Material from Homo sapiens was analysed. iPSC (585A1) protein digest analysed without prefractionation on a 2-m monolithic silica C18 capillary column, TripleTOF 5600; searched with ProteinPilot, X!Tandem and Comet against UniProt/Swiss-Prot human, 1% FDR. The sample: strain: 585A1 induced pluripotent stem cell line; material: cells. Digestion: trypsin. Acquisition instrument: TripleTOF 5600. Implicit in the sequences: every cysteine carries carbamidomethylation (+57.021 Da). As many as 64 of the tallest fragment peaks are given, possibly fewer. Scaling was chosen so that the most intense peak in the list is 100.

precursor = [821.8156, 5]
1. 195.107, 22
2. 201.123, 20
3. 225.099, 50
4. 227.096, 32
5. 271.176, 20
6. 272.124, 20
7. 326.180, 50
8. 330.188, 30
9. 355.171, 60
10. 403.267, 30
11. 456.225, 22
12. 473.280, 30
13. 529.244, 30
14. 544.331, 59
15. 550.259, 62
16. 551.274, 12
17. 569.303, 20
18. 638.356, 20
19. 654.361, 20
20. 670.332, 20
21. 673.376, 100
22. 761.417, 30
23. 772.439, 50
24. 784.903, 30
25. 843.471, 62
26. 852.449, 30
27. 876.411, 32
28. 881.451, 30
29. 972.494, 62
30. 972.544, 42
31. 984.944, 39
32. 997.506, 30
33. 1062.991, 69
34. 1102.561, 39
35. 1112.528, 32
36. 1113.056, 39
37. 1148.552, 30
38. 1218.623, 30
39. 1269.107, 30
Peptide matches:
1. SHPLDPIDTVDFERECGVGVIVTPEQIEEAVEAAINR	0.90
PTMs: only the fixed ones
Elemental formula: C177H282N48O62S
Precursor mass error: +7.5 ppm
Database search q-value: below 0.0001
Protein: Glutamine--tRNA ligase (QARS1, P47897)
Order not shown by the fragments: S1-H2, P3-D5, P6-E15, C16-G17, V18-G19, I21-T23, P24-I27, E32-A33, A34-R37
Fragment annotation:
1. 195.107, 22 "n/a"
2. 201.123, 20 "internal-TV"
3. 225.099, 50 "b_2"
4. 227.096, 32 "n/a"
5. 271.176, 20 "n/a"
6. 272.124, 20 "internal-EAA"
7. 326.180, 50 "n/a"
8. 330.188, 30 "n/a"
9. 355.171, 60 "n/a"
10. 403.267, 30 "n/a"
11. 456.225, 22 "n/a"
12. 473.280, 30 "y_4"
13. 529.244, 30 "n/a"
14. 544.331, 59 "n/a"
15. 550.259, 62 "b_5"
16. 551.274, 12 "y_10++"
17. 569.303, 20 "n/a"
18. 638.356, 20 "n/a"
19. 654.361, 20 "n/a"
20. 670.332, 20 "n/a"
21. 673.376, 100 "y_6"
22. 761.417, 30 "n/a"
23. 772.439, 50 "y_7"
24. 784.903, 30 "y_14++"
25. 843.471, 62 "y_8"
26. 852.449, 30 "n/a"
27. 876.411, 32 "b_15++"
28. 881.451, 30 "n/a"
29. 972.494, 62 "y_9"
30. 972.544, 42 "n/a"
31. 984.944, 39 "b_17++"
32. 997.506, 30 "n/a"
33. 1062.991, 69 "b_19++"
34. 1102.561, 39 "n/a"
35. 1112.528, 32 "b_20++"
36. 1113.056, 39 "n/a"
37. 1148.552, 30 "n/a"
38. 1218.623, 30 "n/a"
39. 1269.107, 30 "b_23++"